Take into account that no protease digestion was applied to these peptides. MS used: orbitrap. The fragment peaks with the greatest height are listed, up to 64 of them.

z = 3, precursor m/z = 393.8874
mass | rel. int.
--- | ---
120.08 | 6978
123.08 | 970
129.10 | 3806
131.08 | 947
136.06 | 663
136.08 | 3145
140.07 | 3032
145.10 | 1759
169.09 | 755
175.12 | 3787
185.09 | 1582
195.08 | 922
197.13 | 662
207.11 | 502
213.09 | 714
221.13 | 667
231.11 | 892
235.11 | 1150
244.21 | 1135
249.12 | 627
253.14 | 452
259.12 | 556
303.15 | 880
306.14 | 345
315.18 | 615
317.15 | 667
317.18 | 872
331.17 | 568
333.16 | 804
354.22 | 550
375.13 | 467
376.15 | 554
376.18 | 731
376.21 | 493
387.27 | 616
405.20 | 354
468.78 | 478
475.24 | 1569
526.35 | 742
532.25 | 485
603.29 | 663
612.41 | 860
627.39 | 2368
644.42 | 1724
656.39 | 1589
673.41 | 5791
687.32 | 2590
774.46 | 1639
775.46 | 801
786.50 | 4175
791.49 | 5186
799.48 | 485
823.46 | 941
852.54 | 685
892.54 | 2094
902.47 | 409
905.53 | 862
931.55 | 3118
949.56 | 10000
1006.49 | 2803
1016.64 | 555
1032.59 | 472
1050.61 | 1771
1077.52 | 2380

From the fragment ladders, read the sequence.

Since the precursor at m/z 393.8874 has charge 3+, its neutral mass is 1178.640 Da.

Starting from water plus a proton (19.018), the y series reads from the C-terminus:
y1 175.12: +156.10 = R
y3 387.27: +212.15 = a gap, perhaps L/I + V
y5 644.42: +257.15 = a gap, perhaps E + K, or R + T
y6 791.49: +147.07 = F
y7 892.54: +101.05 = T
y8 949.56: +57.02 = G
y9 1050.61: +101.05 = T
Beyond the last y ion, up to the whole peptide (MH+): 129.04 = E

That gives ETGTF<257.15><212.15>R; these steps do not settle the rest.

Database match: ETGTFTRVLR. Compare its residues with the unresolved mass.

TR weighs 257.149, for the gap of 257.15.
VL weighs 212.152, for the gap of 212.15.
Peptide mass: 1178.641 Da (calculated).

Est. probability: 99%
Fragment assignments:
120.08  imm F
175.12  y1+
213.09  b2-H2O+
221.13  internal TF-CO
231.11  internal TF-H2O
249.12  internal TF
387.27  y3+
526.35  y4-NH3+
627.39  y5-NH3+
644.42  y5+
774.46  y6-NH3+
791.49  y6+
892.54  y7+
931.55  y8-H2O+
949.56  y8+
1032.59  y9-H2O+
1050.61  y9+